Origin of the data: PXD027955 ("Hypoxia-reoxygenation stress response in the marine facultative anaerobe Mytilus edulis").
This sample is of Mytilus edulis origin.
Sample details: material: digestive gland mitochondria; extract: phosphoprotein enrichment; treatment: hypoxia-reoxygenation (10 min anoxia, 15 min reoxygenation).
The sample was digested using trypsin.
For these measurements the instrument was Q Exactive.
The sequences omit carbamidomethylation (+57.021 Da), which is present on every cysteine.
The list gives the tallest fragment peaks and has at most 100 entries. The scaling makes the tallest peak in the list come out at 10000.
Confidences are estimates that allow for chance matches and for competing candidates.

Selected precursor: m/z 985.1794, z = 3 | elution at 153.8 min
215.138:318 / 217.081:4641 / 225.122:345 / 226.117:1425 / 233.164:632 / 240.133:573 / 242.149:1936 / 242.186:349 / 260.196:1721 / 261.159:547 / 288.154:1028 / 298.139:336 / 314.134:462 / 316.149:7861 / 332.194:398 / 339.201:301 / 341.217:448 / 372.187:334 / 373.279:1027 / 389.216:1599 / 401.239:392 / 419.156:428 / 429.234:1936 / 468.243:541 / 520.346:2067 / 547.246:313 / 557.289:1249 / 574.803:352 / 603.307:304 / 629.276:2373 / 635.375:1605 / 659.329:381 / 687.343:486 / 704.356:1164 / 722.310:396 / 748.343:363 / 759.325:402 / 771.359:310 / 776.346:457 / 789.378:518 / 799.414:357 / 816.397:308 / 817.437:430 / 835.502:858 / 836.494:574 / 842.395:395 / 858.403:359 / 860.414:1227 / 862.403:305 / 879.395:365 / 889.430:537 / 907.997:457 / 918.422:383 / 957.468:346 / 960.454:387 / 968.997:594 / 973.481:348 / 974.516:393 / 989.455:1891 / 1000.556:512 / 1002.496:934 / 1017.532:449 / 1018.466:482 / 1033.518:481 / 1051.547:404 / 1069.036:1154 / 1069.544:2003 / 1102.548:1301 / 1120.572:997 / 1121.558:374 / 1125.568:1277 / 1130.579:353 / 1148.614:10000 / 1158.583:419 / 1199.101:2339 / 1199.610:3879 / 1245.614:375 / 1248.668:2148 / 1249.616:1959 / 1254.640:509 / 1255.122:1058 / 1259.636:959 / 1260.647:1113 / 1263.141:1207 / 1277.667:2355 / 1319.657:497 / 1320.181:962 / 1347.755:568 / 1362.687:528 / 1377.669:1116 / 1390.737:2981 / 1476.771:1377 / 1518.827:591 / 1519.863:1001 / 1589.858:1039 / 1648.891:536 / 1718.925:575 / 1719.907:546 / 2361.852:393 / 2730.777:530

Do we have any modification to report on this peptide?
No, there is none to report.

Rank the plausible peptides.
  TDVLQFLAESMAEKLEPSESIDFLLK: 99%

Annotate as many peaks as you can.
217.081 b_2 | 233.164 FL-CO internal | 242.149 LQ internal | 242.186 y_2-H2O | 260.196 y_2 | 261.159 FL internal | 288.154 a_3 | 298.139 b_3-H2O | 314.134 EPS internal | 316.149 b_3 | 332.194 FLA internal | 341.217 VLQ internal | 373.279 y_3 | 389.216 LQF internal | 401.239 a_4 | 419.156 AESM internal | 429.234 b_4 | 520.346 y_4 | 557.289 b_5 | 574.803 y_10²⁺ | 629.276 PSESID internal | 635.375 y_5 | 687.343 b_6-NH3 | 704.356 b_6 | 817.437 b_7 | 835.502 y_7 | 968.997 y_17²⁺ | 1017.532 b_9 | 1033.518 y_18²⁺ | 1051.547 y_9 | 1069.036 y_19²⁺ | 1069.544 y_19²⁺ 13C | 1125.568 y_20²⁺ | 1148.614 y_10 | 1199.101 y_21²⁺ | 1199.610 y_21²⁺ 13C | 1254.640 y_22-NH3²⁺ | 1259.636 y_11-H2O | 1260.647 y_11-NH3 | 1263.141 y_22²⁺ | 1277.667 y_11 | 1390.737 y_12 | 1518.827 y_13 | 1718.925 y_15